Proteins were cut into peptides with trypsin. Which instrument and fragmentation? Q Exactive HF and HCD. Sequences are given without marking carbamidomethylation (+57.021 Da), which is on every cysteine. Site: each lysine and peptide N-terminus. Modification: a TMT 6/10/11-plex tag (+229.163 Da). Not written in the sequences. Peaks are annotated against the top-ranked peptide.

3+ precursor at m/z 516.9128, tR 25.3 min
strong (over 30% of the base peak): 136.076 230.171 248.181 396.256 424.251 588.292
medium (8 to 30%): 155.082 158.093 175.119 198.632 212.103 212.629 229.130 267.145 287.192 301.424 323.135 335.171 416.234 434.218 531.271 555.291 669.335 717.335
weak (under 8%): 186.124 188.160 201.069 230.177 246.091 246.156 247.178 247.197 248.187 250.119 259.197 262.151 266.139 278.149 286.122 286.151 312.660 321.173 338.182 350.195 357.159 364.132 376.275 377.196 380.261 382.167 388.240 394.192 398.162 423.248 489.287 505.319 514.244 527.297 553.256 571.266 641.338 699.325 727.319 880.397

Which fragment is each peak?
136.076: immonium Y | 155.082: int GP | 158.093: y1-NH3 | 175.119: y1 | 212.103: int GPG | 212.629: b2 2+ | 229.130: y2-NH3 | 230.171: whole tag | 246.091: int MN | 246.156: y2 | 259.197: a1 | 266.139: y5 2+ | 278.149: b3 2+ | 286.122: int PGM | 287.192: b1 | 335.171: b4 2+ | 357.159: int PGMA | 377.196: y3 | 396.256: a2 | 424.251: b2 | 434.218: y4 | 514.244: y5-NH3 | 527.297: a3 | 531.271: y5 | 555.291: b3 | 571.266: y6-NH3 | 588.292: y6 | 641.338: a4 | 669.335: b4 | 699.325: y7-H2O | 717.335: y7 | 880.397: y8

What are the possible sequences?
GHMNYEGPGMAR (0.99)

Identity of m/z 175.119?
Identity of m/z 175.119: y1 - the last residue (R), charge 1+.